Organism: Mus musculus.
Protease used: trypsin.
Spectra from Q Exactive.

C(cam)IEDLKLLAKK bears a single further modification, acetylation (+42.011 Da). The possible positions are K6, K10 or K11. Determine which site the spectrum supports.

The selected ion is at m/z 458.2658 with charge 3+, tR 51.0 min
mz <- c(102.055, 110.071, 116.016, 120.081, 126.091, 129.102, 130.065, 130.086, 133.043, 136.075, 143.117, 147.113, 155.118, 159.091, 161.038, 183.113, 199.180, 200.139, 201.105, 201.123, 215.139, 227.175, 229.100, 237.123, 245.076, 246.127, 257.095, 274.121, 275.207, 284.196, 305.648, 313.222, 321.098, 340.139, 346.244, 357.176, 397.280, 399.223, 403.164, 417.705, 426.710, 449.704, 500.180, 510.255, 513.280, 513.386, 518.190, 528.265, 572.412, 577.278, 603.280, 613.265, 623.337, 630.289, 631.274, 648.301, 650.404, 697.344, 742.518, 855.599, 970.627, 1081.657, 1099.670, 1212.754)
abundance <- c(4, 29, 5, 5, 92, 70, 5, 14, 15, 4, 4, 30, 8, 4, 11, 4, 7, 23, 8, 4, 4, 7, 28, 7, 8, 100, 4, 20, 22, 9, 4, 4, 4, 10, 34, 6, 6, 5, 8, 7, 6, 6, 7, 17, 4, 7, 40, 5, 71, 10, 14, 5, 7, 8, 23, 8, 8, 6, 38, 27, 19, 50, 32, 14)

ion(s): y2 at 275.207, y3 at 346.244 and y5 at 572.412 | fits: K6 | does not fit: K10. When tested against y1 at 147.113, y3 at 346.244 and y5 at 572.412, the placement at K6 holds and the placement at K11 does not. The modified residue is K6: C(cam)IEDLK(ac)LLAKK.

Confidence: 0.99
Annotation: a2 246.127, imm(K(ac)-NH3) 126.091, y5 572.412, y1-H2O 129.102, y9-H2O 1081.657, b4 518.190, y6 742.518, y3 346.244, y9 1099.670, y1 147.113, y7 855.599, b5 631.274, internal AK 200.139, y2 275.207, b2 274.121, y8 970.627, a1 133.043, a5 603.280, y10 1212.754, y1-NH3 130.086, internal LK(ac) 284.196, b3 403.164, internal ED 245.076, b4-H2O 500.180, internal LL 227.175, internal LL-CO 199.180, internal LK(ac)L 397.280, b5-H2O 613.265, internal EDLK(ac) 528.265, internal DLK(ac) 399.223, imm(E) 102.055, internal LAK 313.222, imm(K(ac)) 143.117